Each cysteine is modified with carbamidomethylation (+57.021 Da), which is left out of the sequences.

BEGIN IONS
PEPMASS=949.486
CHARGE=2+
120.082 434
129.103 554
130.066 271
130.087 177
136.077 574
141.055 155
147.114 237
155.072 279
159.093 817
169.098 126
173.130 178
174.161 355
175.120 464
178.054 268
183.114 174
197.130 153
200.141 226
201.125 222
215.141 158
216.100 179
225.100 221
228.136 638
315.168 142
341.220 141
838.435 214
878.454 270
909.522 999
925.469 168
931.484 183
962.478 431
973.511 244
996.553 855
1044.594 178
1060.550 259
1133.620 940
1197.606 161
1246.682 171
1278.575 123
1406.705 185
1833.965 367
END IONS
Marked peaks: 175.120 -> y1, 200.141 -> a2, 228.136 -> b2, 341.220 -> b3, 838.435 -> b7, 909.522 -> y8-CH4SO, 925.469 -> b8, 973.511 -> y8, 996.553 -> y9-CH4SO, 1060.550 -> y9, 1133.620 -> y10-CH4SO, 1197.606 -> y10
Putative peptide: LNLSCIHSPVVNELM[+15.9949]R, probability 0.90
Modified residues: oxidation on M15
Formula: C80H136N24O25S2
Explained intensity: 41%
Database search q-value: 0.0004
Precursor neutral mass: 1896.957 Da
Order not fixed by the main ion series: L1-N2, S4-I6, P9-M15

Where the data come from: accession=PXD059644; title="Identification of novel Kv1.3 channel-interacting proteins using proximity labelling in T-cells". The sample was prepared from Homo sapiens. Sample details: strain: Jurkat clone E6-1; material: cells; medium: RPMI-1640 with 10% FBS. Digestion protease: trypsin. Instrument = Q Exactive. Fragment peaks have been charge-reduced to 1+ wherever their charge could be determined.